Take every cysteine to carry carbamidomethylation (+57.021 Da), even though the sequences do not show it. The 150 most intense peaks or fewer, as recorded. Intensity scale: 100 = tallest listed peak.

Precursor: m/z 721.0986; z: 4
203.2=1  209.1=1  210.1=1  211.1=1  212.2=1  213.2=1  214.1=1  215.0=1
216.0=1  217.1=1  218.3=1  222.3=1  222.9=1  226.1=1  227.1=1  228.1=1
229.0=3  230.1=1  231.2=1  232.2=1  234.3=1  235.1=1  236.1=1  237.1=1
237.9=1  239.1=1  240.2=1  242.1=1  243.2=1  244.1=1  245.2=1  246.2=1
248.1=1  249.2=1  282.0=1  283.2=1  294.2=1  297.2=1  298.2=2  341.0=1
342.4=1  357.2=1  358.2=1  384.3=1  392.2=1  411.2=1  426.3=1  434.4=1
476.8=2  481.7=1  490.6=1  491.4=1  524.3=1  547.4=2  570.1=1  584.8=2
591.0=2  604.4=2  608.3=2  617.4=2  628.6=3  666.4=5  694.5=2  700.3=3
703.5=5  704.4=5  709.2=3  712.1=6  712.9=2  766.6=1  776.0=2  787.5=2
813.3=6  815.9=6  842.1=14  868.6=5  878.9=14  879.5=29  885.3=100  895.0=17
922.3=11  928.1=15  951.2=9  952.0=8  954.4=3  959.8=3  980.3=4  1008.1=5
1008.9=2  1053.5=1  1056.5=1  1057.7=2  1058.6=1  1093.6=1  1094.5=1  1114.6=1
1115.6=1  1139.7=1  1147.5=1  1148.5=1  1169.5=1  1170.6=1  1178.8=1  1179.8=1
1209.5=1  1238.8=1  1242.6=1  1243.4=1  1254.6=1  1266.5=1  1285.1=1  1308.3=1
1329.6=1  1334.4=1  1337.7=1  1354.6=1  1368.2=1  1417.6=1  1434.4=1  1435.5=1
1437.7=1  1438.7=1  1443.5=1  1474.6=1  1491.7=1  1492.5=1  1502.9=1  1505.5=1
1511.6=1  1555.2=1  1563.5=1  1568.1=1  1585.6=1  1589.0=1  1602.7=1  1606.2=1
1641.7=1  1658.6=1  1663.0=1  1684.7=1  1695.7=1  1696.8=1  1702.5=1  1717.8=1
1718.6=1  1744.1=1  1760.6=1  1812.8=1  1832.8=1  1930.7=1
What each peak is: y2 (298.2), y9 2+ (584.8), y12 2+ (787.5), y13 2+ (815.9), y15 2+ (895.0), y16 2+ (951.2), y17 2+ (1008.1), y21 3+ (813.3), y22 3+ (842.1), y23 3+ (885.3), y24 3+ (928.1), b2 (229.0), b9 (980.3), b10 2+ (547.4), b15 2+ (776.0), b12-H2O 2+ (617.4), y23-NH3 3+ or y23-H2O 3+ (879.5), y7-H2O or y24-H2O 3+ (922.3)
Leading candidate: VEESGEHVILGTGELYLDCVMHDLR(+10)
How sure: 99%
Error: -0.3 ppm | Cleavages seen: 12 of 24 | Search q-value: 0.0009 | Observed mass: 2880.365 Da | Order not fixed by the main ion series: G5-V8, G11-T12, E14-L15, L17-D23, L24-R25

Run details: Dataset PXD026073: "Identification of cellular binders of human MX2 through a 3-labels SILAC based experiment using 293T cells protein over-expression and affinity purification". Sample organism: Homo sapiens. Proteins were proteolysed with trypsin. Which instrument? LTQ Orbitrap Velos. Expect fragment mass errors of up to 0.5 m/z.